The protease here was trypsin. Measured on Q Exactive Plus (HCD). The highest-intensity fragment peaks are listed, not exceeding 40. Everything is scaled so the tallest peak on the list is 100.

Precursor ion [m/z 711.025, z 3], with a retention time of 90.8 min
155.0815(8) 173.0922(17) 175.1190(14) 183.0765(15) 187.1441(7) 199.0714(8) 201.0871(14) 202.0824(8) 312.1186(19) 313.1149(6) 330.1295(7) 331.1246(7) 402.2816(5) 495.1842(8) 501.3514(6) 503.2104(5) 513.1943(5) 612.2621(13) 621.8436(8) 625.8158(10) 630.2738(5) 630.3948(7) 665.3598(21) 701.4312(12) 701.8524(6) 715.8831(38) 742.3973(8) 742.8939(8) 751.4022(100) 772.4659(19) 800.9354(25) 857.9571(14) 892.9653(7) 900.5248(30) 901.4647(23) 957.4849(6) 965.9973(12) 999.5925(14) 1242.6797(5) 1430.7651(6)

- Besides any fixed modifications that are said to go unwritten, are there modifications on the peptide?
  Yes, record deamidation on Q3.

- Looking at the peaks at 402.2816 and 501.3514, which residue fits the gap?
  The separation is 99.0698, consistent with valine (V) at residue mass 99.0684.

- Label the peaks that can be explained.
  175.1190,y1 +R
402.2816,y3 +VK
501.3514,y4 +V
630.3948,y5 +E
701.4312,y6 +A
772.4659,y7 +A
900.5248,y8 +Q
999.5925,y9 +V
1242.6797,y11 +NE
621.8436,y11(2+)
665.3598,y12(2+) +S
1430.7651,y13 +T
715.8831,y13(2+)
751.4022,y14(2+) +A
800.9354,y15(2+) +V
857.9571,y16(2+) +N
965.9973,y18(2+) +Q[+0.9840]S
201.0871,b2 +EA
330.1295,b3 +Q[+0.9840]
630.2738,b6 +SNV
742.3973,y14-18(2+)
742.8939,y14-17(2+)
892.9653,y17-17(2+)
957.4849,y18-17(2+)
183.0765,b2-18
312.1186,b3-18
513.1943,b5-18
612.2621,b6-18
173.0922,a2
202.0824,SN internal
313.1149,Q[+0.9840]SN-18 internal
331.1246,Q[+0.9840]SN internal

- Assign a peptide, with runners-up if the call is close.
  EAQ[+0.9840]SNVATSNEVQAAEVVKR, probability 0.99